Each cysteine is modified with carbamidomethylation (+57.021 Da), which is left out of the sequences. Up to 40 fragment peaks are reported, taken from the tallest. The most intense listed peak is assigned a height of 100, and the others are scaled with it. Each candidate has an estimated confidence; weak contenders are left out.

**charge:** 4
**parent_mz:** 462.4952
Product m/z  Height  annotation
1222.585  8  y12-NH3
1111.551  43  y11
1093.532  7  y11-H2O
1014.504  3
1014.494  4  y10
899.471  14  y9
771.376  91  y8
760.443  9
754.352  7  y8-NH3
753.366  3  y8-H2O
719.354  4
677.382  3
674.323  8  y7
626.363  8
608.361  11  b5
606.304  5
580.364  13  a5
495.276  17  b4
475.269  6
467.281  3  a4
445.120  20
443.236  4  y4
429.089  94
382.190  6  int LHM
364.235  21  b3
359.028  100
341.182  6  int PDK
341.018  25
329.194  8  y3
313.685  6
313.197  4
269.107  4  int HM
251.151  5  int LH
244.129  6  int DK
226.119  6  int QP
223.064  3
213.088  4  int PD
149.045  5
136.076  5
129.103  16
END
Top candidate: LLHMLQPDKPGSSNGPR (firm)
Mods: none
Theoretical neutral mass: 1845.9520 Da
Mass error: -0.1 ppm
Intensity explained: 49%
Backbone bonds with an ion: 10 of 16
Precursor neutral mass: 1845.952 Da

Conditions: Species in the dataset: Spodoptera frugiperda and Trichoplusia ni. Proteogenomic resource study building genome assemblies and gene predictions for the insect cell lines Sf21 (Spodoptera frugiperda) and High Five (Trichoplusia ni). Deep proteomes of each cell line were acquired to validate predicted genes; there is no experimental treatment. Recorded for this sample: strain: High Five; material: cells; extract: tryptic peptides, high pH reversed-phase prefractionated; method: MaxQuant Andromeda peak list, HCD FTMS. Peptides were produced with trypsin as the protease. Charge deconvolution was applied to those fragments whose charge was readable.